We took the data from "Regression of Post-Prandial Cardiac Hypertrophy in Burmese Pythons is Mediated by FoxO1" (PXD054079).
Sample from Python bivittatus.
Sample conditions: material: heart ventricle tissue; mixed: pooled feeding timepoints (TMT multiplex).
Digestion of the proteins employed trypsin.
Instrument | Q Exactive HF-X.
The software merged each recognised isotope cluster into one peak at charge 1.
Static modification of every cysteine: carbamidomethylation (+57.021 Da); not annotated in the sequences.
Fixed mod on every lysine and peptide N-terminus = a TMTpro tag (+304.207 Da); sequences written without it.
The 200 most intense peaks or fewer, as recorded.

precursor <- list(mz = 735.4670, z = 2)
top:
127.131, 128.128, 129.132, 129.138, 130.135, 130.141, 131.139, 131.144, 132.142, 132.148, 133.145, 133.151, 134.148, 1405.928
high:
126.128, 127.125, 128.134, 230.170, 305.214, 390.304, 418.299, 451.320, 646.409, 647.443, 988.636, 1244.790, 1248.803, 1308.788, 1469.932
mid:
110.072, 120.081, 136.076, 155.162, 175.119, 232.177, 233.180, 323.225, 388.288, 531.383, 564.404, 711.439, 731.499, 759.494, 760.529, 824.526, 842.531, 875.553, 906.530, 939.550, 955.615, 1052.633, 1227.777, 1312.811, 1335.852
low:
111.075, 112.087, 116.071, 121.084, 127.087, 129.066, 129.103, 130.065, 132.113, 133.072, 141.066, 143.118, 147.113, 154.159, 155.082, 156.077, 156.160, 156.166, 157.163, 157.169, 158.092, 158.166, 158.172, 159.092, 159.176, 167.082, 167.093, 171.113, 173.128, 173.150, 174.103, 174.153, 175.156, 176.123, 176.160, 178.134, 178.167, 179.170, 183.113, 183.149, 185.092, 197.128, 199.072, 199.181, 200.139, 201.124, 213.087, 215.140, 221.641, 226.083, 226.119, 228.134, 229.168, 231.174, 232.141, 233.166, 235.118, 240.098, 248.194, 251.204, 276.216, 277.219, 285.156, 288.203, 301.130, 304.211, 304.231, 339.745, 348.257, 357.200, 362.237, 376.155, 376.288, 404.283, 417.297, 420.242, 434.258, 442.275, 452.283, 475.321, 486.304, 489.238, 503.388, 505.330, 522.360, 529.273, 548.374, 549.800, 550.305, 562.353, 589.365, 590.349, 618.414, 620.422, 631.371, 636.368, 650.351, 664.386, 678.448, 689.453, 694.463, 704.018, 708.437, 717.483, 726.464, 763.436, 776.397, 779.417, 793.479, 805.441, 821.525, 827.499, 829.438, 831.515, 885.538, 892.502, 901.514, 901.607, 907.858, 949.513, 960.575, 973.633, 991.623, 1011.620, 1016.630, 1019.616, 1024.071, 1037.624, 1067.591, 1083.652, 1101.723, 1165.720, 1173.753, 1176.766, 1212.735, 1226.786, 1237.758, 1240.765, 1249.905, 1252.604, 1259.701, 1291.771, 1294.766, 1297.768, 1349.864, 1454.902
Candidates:
1. IIDIM[Oxidation]LK (99%)
Calculated mass: 1468.9184 Da | Backbone bonds with an ion: 6 of 6 | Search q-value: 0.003 | Source protein: Coiled-coil domain-containing protein 134 (CCDC134, A0A9F2R3Y6) | Protein positions: 65-71 | Species: Python bivittatus | Observed mass: 1468.919 Da | Residues whose order the peaks leave open: none
Matched peaks: 134.148 reporter ion, 133.145 reporter ion, 133.151 reporter ion, 132.142 reporter ion, 132.148 reporter ion, 131.139 reporter ion, 131.144 reporter ion, 130.135 reporter ion, 129.132 reporter ion, 130.141 reporter ion, 128.128 reporter ion, 127.131 reporter ion, 129.138 reporter ion, 128.134 reporter ion, 127.125 reporter ion, 418.299 b1, 126.128 reporter ion, 1469.932 precursor, 646.409 b3, 451.320 y1, 305.214 cleaved tag, 390.304 a1, 647.443 y3-CH4SO, 988.636 y6-CH4SO, 759.494 b4, 531.383 b2, 564.404 y2, 760.529 y4-CH4SO, 875.553 y5-CH4SO, 842.531 b5-CH4SO, 731.499 a4, 824.526 y4, 1052.633 y6, 955.615 b6-CH4SO, 711.439 y3, 939.550 y5, 906.530 b5, 503.388 a2, 1019.616 b6, 618.414 a3, 726.464 precursor-H2O++, 376.155 int(DIM[Oxidation]), 489.238 int(IDIM[Oxidation]), 991.623 a6